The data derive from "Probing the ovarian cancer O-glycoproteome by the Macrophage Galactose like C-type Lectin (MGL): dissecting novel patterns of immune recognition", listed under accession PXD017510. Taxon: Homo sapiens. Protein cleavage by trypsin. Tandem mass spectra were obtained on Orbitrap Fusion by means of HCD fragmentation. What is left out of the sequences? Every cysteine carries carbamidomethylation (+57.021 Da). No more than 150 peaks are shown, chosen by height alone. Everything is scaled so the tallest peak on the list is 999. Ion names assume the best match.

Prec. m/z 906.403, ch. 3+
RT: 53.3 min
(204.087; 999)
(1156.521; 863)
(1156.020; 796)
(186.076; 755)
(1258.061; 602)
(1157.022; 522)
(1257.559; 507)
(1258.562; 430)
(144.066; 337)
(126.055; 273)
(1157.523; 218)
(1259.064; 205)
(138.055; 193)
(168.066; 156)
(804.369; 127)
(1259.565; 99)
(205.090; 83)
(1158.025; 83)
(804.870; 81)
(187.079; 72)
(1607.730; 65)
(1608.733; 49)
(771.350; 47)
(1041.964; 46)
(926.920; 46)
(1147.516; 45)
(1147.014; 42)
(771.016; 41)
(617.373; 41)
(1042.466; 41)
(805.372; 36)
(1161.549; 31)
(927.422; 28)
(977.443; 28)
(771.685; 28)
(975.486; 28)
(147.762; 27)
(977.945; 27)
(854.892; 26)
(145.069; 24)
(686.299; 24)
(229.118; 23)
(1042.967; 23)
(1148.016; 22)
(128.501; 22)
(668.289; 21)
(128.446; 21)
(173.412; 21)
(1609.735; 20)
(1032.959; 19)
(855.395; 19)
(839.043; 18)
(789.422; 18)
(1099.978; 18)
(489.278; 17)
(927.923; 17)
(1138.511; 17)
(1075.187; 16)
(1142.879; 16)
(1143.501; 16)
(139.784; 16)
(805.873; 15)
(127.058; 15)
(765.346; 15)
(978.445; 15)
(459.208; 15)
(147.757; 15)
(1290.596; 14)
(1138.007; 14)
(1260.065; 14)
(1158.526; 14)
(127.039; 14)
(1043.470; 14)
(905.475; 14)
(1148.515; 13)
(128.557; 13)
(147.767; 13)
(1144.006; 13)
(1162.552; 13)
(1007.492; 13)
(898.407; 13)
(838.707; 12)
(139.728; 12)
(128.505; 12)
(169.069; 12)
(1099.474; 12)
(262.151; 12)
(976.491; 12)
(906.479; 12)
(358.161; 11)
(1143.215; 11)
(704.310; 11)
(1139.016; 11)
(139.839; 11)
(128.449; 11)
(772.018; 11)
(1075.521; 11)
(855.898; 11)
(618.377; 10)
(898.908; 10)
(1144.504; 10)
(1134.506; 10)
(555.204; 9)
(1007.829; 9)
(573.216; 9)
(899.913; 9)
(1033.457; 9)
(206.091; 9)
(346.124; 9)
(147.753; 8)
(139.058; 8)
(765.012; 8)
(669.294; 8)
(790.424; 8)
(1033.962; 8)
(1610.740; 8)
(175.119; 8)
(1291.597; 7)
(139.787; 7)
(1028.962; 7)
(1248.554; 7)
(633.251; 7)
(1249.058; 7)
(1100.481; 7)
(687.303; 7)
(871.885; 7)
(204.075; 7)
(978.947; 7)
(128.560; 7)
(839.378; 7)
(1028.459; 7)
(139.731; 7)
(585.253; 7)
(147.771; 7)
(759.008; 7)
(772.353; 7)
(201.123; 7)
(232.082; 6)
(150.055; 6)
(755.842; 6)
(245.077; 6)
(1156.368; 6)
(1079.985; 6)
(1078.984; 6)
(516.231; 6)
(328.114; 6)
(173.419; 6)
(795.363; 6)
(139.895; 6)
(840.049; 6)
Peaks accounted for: 175.119 -> y(1) +R; 262.151 -> y(2) +S; 489.278 -> y(4) +NI; 617.373 -> y(5) +K; 789.422 -> y(7) +GD; 975.486 -> y(9) +GE; 1161.549 -> y(11) +GE; 1290.596 -> y(12) +E; 755.842 -> y(14)(2+) +GY; 1607.730 -> y(15) +P; 804.369 -> y(15)(2+); 854.892 -> y(16)(2+) +T; 1028.459 -> y(18)(2+) +GS[HexNAc]; 229.118 -> b(2) +ID; 358.161 -> b(3) +E; 795.363 -> y(15)-18(2+); 201.123 -> a(2); 618.377 -> y(5) M+1; 790.424 -> y(7) M+1; 804.870 -> y(15)(2+) M+1; 805.372 -> y(15)(2+) M+2; 805.873 -> y(15)(2+) M+3; 855.395 -> y(16)(2+) M+1; 855.898 -> y(16)(2+) M+2; 976.491 -> y(9) M+1; 1028.962 -> y(18)(2+) M+1; 1162.552 -> y(11) M+1; 1291.597 -> y(12) M+1; 1608.733 -> y(15) M+1; 1609.735 -> y(15) M+2; 1610.740 -> y(15) M+3
Top candidate: IDET[HexNAc]GS[HexNAc]TPGYEGEGEGDKNISR 20%; or IDETGS[HexNAc]T[HexNAc]PGYEGEGEGDKNISR 15%
The doubt is over which residue is modified.
Precursor neutral mass: 2716.187 Da